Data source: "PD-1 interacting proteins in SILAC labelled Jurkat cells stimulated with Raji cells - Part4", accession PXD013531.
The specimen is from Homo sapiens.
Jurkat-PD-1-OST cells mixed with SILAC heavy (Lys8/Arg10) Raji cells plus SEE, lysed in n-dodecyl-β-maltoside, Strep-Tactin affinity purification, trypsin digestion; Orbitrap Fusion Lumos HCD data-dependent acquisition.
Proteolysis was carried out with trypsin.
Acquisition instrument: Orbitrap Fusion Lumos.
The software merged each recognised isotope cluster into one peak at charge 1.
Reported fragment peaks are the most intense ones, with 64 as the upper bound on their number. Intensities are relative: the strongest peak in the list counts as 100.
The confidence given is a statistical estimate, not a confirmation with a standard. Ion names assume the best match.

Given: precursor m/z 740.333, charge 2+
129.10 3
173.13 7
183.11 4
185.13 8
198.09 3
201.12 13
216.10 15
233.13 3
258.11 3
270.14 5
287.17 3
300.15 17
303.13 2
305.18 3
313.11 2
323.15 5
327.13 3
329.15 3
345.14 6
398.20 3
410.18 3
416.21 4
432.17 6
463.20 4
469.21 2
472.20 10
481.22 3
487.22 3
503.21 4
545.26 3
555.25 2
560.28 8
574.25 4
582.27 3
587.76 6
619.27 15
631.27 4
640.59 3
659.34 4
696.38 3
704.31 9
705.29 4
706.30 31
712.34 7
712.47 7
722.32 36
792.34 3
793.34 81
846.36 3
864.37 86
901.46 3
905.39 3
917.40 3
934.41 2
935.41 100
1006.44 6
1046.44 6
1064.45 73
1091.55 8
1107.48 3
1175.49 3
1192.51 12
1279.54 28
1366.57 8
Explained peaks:
y1	185.13
y2	300.15
y4	472.20
y5	619.27
y6	706.30
y7	793.34
y8	864.37
y9	935.41
y10	1064.45
y11	1192.51
y12	1279.54
y13	1366.57
b2	201.12
b4	416.21
b5	545.26
y8-H2O	846.36
y9-H2O	917.40
y10-H2O	1046.44
y11-NH3	1175.49
y11-H2O++	587.76
y12-H2O++	631.27
b2-H2O	183.11
b3-H2O	270.14
b4-H2O	398.20
a2	173.13
internal-SQ-H2O	198.09
internal-SQ	216.10
internal-QE	258.11
internal-SSQ	303.13
internal-SQE-H2O	327.13
internal-QEA	329.15
internal-SQE	345.14
internal-SSQE	432.17
Possible sequences:
1. LSSQEAASSFGDDR[Label:13C(6)15N(4)] (high, 99%)
Chemical formula: C53[13C]6H92N14[15N]4O26; Explained intensity: 78%; Bonds covered: 12 of 13; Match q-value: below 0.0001; Source protein: Propionyl-CoA carboxylase alpha chain, mitochondrial (PCCA, P05165); Residues: 244-257; Taxon: Homo sapiens; Observed mass: 1478.651 Da; Residues the ladder does not order: G11-D12